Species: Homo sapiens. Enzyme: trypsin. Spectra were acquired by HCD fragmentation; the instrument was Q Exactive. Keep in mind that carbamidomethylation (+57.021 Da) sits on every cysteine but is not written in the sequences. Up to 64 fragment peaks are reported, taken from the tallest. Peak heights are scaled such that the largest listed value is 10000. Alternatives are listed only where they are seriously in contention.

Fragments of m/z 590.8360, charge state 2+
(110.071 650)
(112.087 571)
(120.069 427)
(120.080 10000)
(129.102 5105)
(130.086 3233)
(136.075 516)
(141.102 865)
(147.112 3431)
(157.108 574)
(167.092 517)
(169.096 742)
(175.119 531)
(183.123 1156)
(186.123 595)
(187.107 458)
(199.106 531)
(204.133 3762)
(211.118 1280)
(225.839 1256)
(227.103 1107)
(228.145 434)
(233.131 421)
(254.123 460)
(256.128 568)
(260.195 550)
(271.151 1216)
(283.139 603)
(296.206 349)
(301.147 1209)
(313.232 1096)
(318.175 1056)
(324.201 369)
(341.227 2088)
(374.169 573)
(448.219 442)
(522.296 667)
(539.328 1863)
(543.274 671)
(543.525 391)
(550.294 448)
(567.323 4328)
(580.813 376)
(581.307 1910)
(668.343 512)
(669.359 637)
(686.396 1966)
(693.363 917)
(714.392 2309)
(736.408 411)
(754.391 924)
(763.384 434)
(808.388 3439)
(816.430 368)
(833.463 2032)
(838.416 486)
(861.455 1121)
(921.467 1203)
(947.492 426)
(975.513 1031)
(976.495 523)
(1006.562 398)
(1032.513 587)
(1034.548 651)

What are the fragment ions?
112.087 is R-17 immonium; 129.102 is y1-18; 130.086 is y1-17; 147.112 is y1; 254.123 is b2-17; 260.195 is y2; 271.151 is b2; 448.219 is b4-17; 693.363 is b6; 808.388 is b7; 921.467 is b8; 1006.562 is y9-18; 1034.548 is b9

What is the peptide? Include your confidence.
RNPPIDDLIK - almost certain

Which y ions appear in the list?
y1 and y2.